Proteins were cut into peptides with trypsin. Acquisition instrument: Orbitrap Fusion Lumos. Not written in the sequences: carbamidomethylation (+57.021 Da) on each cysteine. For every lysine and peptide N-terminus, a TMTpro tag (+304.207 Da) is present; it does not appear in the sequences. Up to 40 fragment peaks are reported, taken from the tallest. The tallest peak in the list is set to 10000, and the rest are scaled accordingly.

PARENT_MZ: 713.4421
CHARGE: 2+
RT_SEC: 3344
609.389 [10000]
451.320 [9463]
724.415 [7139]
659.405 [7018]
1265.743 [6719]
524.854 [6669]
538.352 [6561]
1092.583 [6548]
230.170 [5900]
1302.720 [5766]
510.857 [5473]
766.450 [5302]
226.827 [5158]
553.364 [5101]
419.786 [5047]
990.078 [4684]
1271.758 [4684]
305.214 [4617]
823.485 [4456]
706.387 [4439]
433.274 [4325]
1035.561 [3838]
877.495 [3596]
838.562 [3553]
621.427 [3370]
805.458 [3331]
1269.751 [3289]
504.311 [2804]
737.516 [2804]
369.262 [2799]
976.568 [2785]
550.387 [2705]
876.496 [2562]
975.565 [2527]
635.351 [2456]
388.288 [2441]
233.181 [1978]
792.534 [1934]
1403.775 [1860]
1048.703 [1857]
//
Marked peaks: 451.32 is y1+ +K; 550.39 is y2+ +V; 621.43 is y3+ +A; 433.27 is b1+ +Q; 504.31 is b2+ +A; 635.35 is b3+ +M; 706.39 is b4+ +A; 805.46 is b5+ +V; 876.50 is b6+ +A; 975.57 is b7+ +V; 305.21 is tag ion; 976.57 is b7+ M+1
Rank 1: QAMAVAVK - confident
PTMs: only the fixed ones
Mass error: +1.8 ppm
Matched intensity: 26%
Bonds covered: 7 of 7
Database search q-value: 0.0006
Observed mass: 1424.870 Da
Stretches of unproven order: none
Probable co-eluting peptide: KTPLGPDVDASK [z=3] - 538.35 is y2+; 609.39 is y3+; 724.42 is y4+; 823.49 is y5+; 838.56 is b2+; 1035.56 is y7+; 1048.70 is b4+; 1092.58 is y8+; 1302.72 is y10+; 1403.78 is y11+